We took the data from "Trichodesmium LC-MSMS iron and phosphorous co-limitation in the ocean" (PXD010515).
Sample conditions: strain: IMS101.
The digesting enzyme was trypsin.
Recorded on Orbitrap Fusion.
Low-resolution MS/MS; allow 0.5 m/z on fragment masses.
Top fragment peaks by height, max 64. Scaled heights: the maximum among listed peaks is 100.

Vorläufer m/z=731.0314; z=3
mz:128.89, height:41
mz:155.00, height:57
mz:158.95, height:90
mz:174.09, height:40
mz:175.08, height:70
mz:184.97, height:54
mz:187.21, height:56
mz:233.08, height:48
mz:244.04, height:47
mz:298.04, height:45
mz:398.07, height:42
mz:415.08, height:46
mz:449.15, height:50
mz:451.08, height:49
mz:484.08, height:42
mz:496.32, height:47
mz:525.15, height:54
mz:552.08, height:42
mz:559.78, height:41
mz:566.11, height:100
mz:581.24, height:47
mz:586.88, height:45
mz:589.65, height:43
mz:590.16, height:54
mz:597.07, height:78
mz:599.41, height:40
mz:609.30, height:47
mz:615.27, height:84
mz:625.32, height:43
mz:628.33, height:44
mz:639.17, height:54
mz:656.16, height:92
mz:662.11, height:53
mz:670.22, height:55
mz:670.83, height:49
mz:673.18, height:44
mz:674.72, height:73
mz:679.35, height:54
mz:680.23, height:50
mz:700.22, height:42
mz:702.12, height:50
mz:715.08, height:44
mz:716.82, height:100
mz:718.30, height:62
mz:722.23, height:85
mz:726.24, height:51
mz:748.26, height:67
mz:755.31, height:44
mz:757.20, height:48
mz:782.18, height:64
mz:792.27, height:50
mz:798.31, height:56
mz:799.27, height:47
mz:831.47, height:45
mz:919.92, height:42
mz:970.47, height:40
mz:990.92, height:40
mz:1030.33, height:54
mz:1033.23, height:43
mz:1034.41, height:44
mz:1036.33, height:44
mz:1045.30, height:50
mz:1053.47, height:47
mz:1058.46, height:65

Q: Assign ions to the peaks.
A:
* 175.08 = y1 +R
* 451.08 = y3 +EM(ox)
* 566.11 = y4 +D
* 679.35 = y5 +L
* 792.27 = y6 +L
* 1034.41 = y9 +GNA
* 674.72 = y12++ +NIS
* 184.97 = b2 +IA
* 700.22 = b15++
* 757.20 = b16++ +L

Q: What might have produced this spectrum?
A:
#1 IANYPGVAGNISGNALLDEM(ox)R 99%

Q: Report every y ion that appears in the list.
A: y1, y3, y4, y5, y6, y9 and y12.

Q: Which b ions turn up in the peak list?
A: b2, b15 and b16.

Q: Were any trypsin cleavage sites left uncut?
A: Zero.